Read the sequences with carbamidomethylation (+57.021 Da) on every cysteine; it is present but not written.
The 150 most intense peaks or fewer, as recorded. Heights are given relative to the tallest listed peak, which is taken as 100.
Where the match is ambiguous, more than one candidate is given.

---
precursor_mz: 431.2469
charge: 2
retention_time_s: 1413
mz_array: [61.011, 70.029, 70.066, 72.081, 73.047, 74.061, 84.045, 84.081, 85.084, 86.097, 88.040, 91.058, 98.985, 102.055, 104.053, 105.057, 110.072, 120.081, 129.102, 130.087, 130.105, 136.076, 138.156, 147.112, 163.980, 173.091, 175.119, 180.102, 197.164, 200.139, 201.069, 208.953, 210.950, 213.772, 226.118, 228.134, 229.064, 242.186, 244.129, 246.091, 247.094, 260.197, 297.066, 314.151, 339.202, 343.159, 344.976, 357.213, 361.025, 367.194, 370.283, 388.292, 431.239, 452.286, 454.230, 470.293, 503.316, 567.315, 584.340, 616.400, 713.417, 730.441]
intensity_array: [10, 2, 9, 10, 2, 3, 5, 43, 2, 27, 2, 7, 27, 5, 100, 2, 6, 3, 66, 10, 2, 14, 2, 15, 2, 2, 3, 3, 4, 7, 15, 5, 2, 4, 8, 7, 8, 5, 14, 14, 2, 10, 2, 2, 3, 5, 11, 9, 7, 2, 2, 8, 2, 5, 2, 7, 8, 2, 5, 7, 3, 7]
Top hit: MNLDKLK (99%)
Modified residues: none | Formula: C37H68N10O11S | Theoretical neutral mass: 860.4790 Da | Intensity explained: 62% | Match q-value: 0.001 | Measured neutral mass: 860.479 Da | Residues the ladder does not order: none
Matched peaks: 147.11: y1, 260.20: y2, 388.29: y3, 503.32: y4, 616.40: y5, 730.44: y6, 246.09: b2, 129.10: y1-H2O, 130.09: y1-NH3, 242.19: y2-H2O, 370.28: y3-H2O, 713.42: y6-NH3, 357.21: y6-NH3++, 229.06: b2-NH3, 343.16: int. NLD, 470.29: int. LDKL, 84.08: imm(K-NH3), 86.10: imm(L/I), 88.04: imm(D), 104.05: imm(M), 85.08: imm(K-NH3) 13C, 105.06: imm(M) 13C, 130.11: y1-H2O 13C, 247.09: b2 13C

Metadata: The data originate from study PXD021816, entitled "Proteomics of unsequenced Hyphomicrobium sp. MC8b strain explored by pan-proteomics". Species sampled: Hyphomicrobium sp. MC8b. Cell pellets lysed in LDS buffer with bead beating; short SDS-PAGE, single gel band in-gel trypsin digestion; nanoLC C18 90-min gradient on Q Exactive HF, Top20 data-dependent HCD, label-free quantification. Recorded for this sample: strain: MC8b; material: cells; medium: mineral minimal medium; time: exponential phase; genome: PRJEB40967. The proteins underwent trypsin digestion. The spectra were recorded on Q Exactive HF.